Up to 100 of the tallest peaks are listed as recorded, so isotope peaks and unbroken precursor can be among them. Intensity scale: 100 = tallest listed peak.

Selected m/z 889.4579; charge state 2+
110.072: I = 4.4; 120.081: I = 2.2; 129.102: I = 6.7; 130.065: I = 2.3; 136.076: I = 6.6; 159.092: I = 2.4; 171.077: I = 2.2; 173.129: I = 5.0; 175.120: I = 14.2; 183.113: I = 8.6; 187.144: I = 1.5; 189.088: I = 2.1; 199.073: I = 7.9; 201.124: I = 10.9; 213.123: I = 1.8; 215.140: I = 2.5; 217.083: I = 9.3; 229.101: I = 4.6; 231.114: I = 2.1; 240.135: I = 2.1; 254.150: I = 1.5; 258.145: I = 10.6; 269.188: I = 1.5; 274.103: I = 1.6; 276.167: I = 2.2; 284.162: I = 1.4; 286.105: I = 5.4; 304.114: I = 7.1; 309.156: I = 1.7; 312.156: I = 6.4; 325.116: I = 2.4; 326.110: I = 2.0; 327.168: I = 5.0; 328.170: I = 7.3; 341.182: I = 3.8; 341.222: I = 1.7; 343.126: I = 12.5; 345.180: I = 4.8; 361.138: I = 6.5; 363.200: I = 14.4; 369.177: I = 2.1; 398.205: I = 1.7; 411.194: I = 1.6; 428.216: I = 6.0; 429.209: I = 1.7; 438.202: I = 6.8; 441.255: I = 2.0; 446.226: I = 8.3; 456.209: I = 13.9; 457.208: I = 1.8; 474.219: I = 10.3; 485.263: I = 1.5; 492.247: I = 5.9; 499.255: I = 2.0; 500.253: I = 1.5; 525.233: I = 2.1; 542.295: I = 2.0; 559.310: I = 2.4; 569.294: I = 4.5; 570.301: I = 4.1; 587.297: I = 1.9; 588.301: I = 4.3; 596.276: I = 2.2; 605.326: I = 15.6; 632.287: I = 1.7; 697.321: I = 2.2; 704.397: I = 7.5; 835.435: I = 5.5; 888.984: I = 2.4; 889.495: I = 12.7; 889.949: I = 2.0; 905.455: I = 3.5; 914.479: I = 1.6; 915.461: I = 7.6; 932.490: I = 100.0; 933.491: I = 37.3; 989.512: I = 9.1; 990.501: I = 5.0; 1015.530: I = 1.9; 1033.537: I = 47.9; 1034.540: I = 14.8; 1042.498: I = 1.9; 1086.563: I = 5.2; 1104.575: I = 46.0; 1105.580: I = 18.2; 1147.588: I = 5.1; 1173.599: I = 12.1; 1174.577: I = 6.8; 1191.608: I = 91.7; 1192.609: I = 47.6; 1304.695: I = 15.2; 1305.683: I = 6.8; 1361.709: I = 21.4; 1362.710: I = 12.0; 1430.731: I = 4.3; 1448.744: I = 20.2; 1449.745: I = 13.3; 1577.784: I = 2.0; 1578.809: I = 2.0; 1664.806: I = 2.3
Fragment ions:
- internal ST-H2O, 171.077
- a2, 173.129
- y1, 175.120
- b2-H2O, 183.113
- internal ST, 189.088
- internal SE-H2O, 199.073
- b2, 201.124
- internal SE, 217.083
- internal PM, 229.101
- internal SGL-H2O, 240.135
- internal SGL, 258.145
- internal ESG, 274.103
- y2, 276.167
- internal SES-H2O, 286.105
- internal SES, 304.114
- b3-H2O, 312.156
- internal PMV, 328.170
- internal SGLS, 345.180
- internal SESG, 361.138
- y3, 363.200
- internal PMVL, 441.255
- a5, 446.226
- b5-H2O, 456.209
- b5-H2O iso1, 457.208
- b5, 474.219
- y4, 492.247
- b6-H2O, 569.294
- internal PMVLE, 570.301
- y5-NH3, 588.301
- y5, 605.326
- y6, 704.397
- y7, 835.435
- y8-H2O, 914.479
- y8-NH3, 915.461
- y8, 932.490
- y8 iso1, 933.491
- y9-H2O, 1015.530
- y9, 1033.537
- y9 iso1, 1034.540
- y10-H2O, 1086.563
- y10, 1104.575
- y10 iso1, 1105.580
- y11-NH3, 1174.577
- y11, 1191.608
- y11 iso1, 1192.609
- y12, 1304.695
- y13, 1361.709
- y13 iso1, 1362.710
- y14-H2O, 1430.731
- y14, 1448.744
- y14 iso1, 1449.745
- y15, 1577.784
- y16, 1664.806
Proposed peptide: ISESGLSATPMVLESTR
ID confidence: confident
Other possibilities: none found
Modified residues: none
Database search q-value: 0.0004
Order not shown by the fragments: none

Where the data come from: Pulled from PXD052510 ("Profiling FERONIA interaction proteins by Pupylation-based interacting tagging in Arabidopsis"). The analysed material came from Arabidopsis thaliana. Sample conditions: strain: Col-0; extract: anti-FLAG immunoprecipitation of pupylated proteins. Proteolysis: trypsin. The instrument was Orbitrap Fusion Lumos, and the fragmentation method was HCD.